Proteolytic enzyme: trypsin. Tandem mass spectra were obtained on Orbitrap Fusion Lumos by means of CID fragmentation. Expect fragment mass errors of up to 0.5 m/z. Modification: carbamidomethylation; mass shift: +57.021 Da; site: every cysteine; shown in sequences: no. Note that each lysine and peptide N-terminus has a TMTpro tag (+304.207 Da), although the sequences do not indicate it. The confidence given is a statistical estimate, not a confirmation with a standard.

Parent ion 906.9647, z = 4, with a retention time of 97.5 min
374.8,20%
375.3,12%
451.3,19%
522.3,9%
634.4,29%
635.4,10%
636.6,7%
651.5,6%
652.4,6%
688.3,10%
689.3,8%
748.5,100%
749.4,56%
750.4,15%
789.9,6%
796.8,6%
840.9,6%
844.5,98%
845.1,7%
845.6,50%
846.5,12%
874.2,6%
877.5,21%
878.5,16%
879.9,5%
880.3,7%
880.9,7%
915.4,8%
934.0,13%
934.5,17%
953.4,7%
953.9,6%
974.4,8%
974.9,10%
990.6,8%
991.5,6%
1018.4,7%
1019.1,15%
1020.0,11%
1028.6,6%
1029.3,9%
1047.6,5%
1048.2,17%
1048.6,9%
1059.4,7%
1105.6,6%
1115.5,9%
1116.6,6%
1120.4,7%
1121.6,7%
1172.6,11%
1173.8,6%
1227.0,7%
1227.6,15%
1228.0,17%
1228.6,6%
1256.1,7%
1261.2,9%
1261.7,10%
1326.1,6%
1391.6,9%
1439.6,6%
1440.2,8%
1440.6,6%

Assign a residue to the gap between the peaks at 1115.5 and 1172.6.
The peaks are 57.1 apart, matching glycine (G) with residue mass 57.0.

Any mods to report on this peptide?
Nope.

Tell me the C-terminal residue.
K, that is, lysine.

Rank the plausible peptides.
SLEPLPSSGPDFGGLGEEAEFVEVEPEAK, probability 99%

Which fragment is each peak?
374.8 [y4(2+)]; 451.3 [y1]; 522.3 [y2]; 634.4 [b3]; 635.4 [b3 isotope]; 651.5 [y3]; 748.5 [y4]; 749.4 [y4 isotope]; 840.9 [y12(2+)]; 844.5 [b5]; 877.5 [y5]; 879.9 [b15(2+)]; 934.0 [y14(2+)]; 990.6 [y15(2+)]; 1019.1 [y16(2+)]; 1028.6 [b7]; 1047.6 [y17(2+)]; 1105.6 [y7]; 1115.5 [b8]; 1116.6 [b8 isotope]; 1172.6 [b9]; 1173.8 [b9 isotope]; 1227.6 [y20(2+)]; 1391.6 [y24(2+)]

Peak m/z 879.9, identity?
m/z: 879.9 | Ion: b15(2+) | Description: the first 15 residues (SLEPLPSSGPDFGGL), charge 2+

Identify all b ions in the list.
b3, b5, b7, b8, b9 and b15.

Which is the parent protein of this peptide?
Sorting and assembly machinery component 50 homolog (SAMM50, Q9Y512), residues 8 to 36.